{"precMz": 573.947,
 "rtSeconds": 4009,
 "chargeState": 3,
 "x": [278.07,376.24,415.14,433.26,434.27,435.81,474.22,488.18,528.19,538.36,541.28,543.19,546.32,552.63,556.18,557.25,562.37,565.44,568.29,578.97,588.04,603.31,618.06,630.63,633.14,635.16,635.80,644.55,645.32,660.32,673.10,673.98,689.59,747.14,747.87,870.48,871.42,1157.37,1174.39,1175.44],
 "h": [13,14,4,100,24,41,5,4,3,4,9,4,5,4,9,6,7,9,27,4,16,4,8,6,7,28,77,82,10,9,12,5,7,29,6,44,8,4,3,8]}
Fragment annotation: [(376.24, "y1"), (433.26, "y2"), (434.27, "y2 13C"), (474.22, "b5"), (546.32, "y3"), (568.29, "precursor-H2O 3+"), (578.97, "b11-H2O 2+"), (588.04, "b11 2+"), (635.16, "b12-H2O 2+"), (644.55, "b12 2+"), (673.10, "b13 2+"), (1174.39, "b11")]
Rank 1: SPSDSGYSYETIGK(tmt) - medium, 80%; or another sequence or form - very low, 20%

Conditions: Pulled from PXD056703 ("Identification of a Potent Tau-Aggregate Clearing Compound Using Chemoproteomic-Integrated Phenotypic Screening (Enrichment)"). The sample under study is from Homo sapiens. Sample details: strain: SH-SY5Y; material: cell lysate; extract: streptavidin enrichment of probe-labelled proteins. Digestion enzyme: trypsin. Instrument = Orbitrap Fusion Lumos; fragmentation = CID. Low-resolution MS/MS; allow 0.5 m/z on fragment masses.